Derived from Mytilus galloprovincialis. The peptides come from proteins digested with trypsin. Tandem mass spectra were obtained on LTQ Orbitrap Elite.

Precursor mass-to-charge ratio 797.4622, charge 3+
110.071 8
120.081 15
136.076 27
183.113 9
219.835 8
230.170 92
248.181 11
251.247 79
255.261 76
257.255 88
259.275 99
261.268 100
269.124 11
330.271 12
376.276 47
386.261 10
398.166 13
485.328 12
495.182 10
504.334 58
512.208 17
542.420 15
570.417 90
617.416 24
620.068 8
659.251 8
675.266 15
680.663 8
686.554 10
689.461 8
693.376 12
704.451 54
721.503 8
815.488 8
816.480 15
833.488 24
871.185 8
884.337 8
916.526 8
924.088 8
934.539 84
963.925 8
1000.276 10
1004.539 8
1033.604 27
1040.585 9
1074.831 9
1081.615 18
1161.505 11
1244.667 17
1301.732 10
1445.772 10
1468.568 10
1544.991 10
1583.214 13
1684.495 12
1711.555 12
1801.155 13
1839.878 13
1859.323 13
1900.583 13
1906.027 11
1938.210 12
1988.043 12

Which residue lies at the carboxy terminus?
Lysine (K)

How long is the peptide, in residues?
Number of residues: 17.

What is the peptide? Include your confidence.
LVK(tmt)PGNENYLVTESIQK(tmt), probability 0.99

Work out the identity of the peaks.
{"376.28": "y1", "504.33": "y2", "617.42": "y3", "704.45": "y4", "833.49": "y5", "934.54": "y6", "1033.60": "y7", "570.42": "b3", "1081.62": "b8", "1244.67": "b9", "815.49": "y5-H2O", "916.53": "y6-H2O", "542.42": "a3", "269.12": "int(PGN)", "398.17": "int(PGNE)", "512.21": "int(PGNEN)", "136.08": "imm Y", "230.17": "intact tag"}

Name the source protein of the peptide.
Peptidase M24 domain-containing protein (MGAL_10B088931, A0A8B6DFV3), residues 155 to 171.

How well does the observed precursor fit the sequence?
Theoretical m/z = 797.4614, thus error = +1.1 ppm.

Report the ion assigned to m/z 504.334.
The ion y2 gives the peak at m/z 504.334; it corresponds to the last 2 residues (QK), charge 1+.